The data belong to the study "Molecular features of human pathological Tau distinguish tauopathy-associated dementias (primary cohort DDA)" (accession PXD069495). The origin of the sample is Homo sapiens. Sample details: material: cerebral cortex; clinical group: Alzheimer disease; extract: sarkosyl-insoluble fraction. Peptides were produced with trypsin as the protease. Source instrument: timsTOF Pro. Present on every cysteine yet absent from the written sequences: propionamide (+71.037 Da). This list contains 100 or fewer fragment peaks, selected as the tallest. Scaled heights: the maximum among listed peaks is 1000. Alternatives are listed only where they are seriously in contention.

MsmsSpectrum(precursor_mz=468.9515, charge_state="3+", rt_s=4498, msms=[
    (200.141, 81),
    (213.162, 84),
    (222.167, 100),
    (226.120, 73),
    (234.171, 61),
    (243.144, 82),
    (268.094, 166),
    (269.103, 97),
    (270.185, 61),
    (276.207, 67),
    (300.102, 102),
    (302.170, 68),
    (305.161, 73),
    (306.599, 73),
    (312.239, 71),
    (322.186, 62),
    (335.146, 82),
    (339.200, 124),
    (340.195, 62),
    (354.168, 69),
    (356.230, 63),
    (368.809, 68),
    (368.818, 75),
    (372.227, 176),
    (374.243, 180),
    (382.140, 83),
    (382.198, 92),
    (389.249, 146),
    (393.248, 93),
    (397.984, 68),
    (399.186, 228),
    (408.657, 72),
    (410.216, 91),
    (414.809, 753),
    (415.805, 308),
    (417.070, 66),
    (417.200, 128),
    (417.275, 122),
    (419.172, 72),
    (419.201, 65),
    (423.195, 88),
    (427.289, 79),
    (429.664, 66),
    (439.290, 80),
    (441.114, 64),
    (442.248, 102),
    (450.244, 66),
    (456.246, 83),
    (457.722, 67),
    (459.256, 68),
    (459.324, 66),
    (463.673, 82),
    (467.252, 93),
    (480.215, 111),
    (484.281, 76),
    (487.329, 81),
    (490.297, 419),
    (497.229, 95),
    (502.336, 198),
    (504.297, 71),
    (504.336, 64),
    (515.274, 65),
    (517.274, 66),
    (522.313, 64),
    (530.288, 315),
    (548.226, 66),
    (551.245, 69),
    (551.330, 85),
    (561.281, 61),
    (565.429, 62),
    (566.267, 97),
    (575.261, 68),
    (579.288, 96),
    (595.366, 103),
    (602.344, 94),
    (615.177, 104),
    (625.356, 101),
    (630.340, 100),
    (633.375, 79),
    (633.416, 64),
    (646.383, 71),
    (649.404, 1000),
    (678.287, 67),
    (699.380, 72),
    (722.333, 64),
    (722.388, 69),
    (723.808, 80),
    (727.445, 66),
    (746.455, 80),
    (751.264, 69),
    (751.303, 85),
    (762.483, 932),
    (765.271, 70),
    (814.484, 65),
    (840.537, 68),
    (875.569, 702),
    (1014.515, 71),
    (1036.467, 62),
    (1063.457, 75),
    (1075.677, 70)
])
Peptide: IDTSIILFLNKK
Probability correct: 99%
Calculated monoisotopic mass: 1403.8388 Da | Explained intensity: 37% | Bond coverage: 8 of 11 | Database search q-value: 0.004 | Protein: Guanine nucleotide-binding protein G(o) subunit alpha (GNAO1, P09471) | Residues: 261-272 | Termini: one end was not made by the enzyme | Residues the ladder does not order: D2-T3, N10-K12
Fragment annotation: y5 649.404; y6 762.483; y7 875.569; b5 530.288; b4-H2O 399.186; y4 502.336; int(ILF) 374.243; y3-NH3 372.227; y3 389.249; b4 417.200; b6-H2O 625.356; int(IILF) 487.329; int(SIIL) 427.289; y11²⁺ 646.383; y9 1075.677; a3 302.170; int(LNK) 356.230